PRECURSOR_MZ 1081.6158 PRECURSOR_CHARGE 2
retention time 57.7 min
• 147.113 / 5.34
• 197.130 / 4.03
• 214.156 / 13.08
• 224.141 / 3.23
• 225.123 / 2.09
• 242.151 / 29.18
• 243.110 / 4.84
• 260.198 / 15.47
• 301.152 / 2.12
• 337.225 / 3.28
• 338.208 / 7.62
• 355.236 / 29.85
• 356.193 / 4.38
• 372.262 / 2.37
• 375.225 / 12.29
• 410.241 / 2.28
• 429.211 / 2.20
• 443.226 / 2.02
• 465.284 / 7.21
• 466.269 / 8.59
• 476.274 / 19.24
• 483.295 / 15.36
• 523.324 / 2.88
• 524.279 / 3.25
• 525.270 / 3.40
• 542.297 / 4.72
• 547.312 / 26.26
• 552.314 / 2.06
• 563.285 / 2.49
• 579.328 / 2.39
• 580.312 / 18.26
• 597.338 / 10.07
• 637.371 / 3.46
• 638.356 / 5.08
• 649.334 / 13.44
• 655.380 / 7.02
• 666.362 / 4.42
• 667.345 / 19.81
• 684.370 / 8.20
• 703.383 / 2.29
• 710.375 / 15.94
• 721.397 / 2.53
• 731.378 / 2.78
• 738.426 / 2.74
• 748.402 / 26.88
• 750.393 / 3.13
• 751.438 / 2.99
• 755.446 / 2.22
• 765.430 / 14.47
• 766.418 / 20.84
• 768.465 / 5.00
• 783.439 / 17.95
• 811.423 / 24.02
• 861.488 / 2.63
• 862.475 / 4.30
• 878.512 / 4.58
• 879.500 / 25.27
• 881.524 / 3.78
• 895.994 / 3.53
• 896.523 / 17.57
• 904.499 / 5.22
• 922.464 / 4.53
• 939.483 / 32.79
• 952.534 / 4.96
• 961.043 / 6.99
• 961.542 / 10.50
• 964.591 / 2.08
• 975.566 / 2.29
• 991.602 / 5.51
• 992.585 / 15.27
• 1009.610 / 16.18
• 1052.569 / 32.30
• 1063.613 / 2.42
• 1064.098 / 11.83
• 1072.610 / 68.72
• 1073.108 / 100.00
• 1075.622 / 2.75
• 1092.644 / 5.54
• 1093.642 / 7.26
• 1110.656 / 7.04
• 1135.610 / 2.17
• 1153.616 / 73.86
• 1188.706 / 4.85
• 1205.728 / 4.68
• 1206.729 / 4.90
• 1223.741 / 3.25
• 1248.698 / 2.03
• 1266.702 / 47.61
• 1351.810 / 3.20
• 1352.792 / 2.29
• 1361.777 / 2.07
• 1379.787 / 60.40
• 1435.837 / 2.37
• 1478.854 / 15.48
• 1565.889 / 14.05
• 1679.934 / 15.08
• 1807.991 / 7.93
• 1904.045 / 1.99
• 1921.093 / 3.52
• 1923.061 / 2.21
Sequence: QLLQNSVLLTLQTYATDLK (confident)
PTMs: none
Theoretical neutral mass: 2161.1994 Da
Bonds covered: 17 of 18
Precursor neutral mass: 2161.217 Da
Residues whose order the peaks leave open: Q1-L2
Interpreted peaks:
- 147.113: y1
- 214.156: a2
- 224.141: b2-H2O
- 225.123: b2-NH3
- 242.151: b2
- 243.110: internal QN
- 260.198: y2
- 301.152: internal NSV
- 337.225: b3-H2O
- 338.208: b3-NH3
- 355.236: b3
- 356.193: internal LQN
- 375.225: y3
- 429.211: internal QNSV
- 443.226: internal LQNS
- 465.284: b4-H2O
- 466.269: b4-NH3
- 476.274: y4
- 483.295: b4
- 547.312: y5
- 579.328: b5-H2O
- 580.312: b5-NH3
- 597.338: b5
- 666.362: b6-H2O
- 667.345: b6-NH3
- 684.370: b6
- 710.375: y6
- 755.446: a7
- 765.430: b7-H2O
- 766.418: b7-NH3
- 783.439: b7
- 811.423: y7
- 878.512: b8-H2O
- 879.500: b8-NH3
- 896.523: b8
- 904.499: y16++
- 922.464: y8-NH3
- 939.483: y8
- 952.534: y17-NH3++
- 961.043: y17++
- 961.542: y17++ iso1
- 991.602: b9-H2O
- 992.585: b9-NH3
- 1009.610: b9
- 1052.569: y9
- 1072.610: precursor-H2O++
- 1073.108: precursor-NH3++
- 1092.644: b10-H2O
- 1093.642: b10-H2O iso1
- 1110.656: b10
- 1135.610: y10-H2O
- 1153.616: y10
- 1205.728: b11-H2O
- 1206.729: b11-H2O iso1
- 1223.741: b11
- 1248.698: y11-H2O
- 1266.702: y11
- 1351.810: b12
- 1361.777: y12-H2O
- 1379.787: y12
- 1478.854: y13
- 1565.889: y14
- 1679.934: y15
- 1807.991: y16
- 1904.045: y17-NH3

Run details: The sample material stems from Homo sapiens. Proteins were cut into peptides with trypsin. Fragmentation = HCD.